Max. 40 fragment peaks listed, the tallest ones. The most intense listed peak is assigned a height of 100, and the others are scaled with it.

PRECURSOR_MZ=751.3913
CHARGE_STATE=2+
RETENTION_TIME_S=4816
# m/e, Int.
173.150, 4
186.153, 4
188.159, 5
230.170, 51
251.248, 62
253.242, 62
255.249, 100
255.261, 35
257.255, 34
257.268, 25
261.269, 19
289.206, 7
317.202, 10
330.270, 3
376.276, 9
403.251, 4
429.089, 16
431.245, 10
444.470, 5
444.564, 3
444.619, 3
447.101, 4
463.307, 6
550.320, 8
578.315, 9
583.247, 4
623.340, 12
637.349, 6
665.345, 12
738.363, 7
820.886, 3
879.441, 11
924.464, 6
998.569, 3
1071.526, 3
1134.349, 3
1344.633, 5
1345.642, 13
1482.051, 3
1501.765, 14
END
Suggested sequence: [+229.1629]-SNFSVDC[+57.0215]SK[+229.1629]
Confidence: high
Other contenders: -
Matched intensity: 31% | Source protein: Filamin-B-like (A0A3Q2DPS8) | Taxon: Cyprinodon variegatus
Matched peaks: 230.170 tag ion | 289.206 a1 | 317.202 b1 | 376.276 y1 | 403.251 a2 | 431.245 b2 | 463.307 y2 | 550.320 a3 | 578.315 b3 | 623.340 y3 | 637.349 a4 | 665.345 b4 | 738.363 y4 | 879.441 b6 | 924.464 y6 | 1071.526 y7 | 1501.765 p

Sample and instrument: The origin of the sample is Cyprinodon variegatus. Sample details: run type: fraction series; material: liver; sex: male; TMT mix: 5 ethinyl estradiol 100 ng/L pools and 5 solvent control (DMSO) pools; time: 7 days exposure. Cleavage enzyme: trypsin. These spectra were measured on LTQ Orbitrap Elite.